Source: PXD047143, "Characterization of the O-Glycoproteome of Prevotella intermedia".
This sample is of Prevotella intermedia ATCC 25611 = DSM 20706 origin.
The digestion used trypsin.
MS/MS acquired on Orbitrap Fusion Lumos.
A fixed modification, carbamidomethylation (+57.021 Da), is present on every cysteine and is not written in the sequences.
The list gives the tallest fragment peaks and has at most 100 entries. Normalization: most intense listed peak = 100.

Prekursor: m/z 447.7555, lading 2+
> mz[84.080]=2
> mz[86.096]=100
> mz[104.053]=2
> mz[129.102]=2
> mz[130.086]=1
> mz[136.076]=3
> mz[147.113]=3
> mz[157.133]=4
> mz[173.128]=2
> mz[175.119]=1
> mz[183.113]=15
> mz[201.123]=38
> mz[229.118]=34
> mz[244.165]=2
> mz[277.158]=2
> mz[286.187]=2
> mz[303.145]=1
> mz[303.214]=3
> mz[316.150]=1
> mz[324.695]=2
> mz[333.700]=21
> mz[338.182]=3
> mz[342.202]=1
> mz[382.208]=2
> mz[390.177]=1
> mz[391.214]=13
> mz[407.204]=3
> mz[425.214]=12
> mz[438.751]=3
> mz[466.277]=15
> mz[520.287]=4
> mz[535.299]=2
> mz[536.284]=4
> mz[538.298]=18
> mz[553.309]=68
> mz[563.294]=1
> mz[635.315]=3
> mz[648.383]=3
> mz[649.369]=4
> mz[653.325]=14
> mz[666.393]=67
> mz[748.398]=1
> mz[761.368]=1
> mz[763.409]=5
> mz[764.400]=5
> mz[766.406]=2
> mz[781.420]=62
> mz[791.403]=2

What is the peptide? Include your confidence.
LDLSYRK, probability 99%

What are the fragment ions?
[(84.08, "imm(K-17)"), (86.10, "imm(L/I)"), (129.10, "y1-18"), (130.09, "y1-17"), (136.08, "imm(Y)"), (147.11, "y1"), (201.12, "a2"), (229.12, "b2"), (277.16, "y4^2"), (286.19, "y2-17"), (303.21, "y2"), (316.15, "internal DLS"), (324.70, "y5-18^2"), (333.70, "y5^2"), (342.20, "b3"), (382.21, "y6-18^2"), (391.21, "y6^2"), (407.20, "internal SYR"), (438.75, "precursor-18^2"), (466.28, "y3"), (520.29, "internal LSYR"), (535.30, "y4-18"), (536.28, "y4-17"), (553.31, "y4"), (648.38, "y5-18"), (649.37, "y5-17"), (666.39, "y5"), (748.40, "b6"), (763.41, "y6-18"), (764.40, "y6-17"), (781.42, "y6")]

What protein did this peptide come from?
Cell surface protein SprA (sprA, A0A2D3L602), residues 2457 to 2463; it is shared, with other genes numbering 2.

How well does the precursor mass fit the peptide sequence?
The calculated m/z comes out at 447.7558, for an error of -0.7 ppm.

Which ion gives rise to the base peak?
m/z 86.096 is labelled imm(L/I), which refers to the immonium ion of leucine or isoleucine.

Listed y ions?
y1, y2, y3, y4, y5 and y6.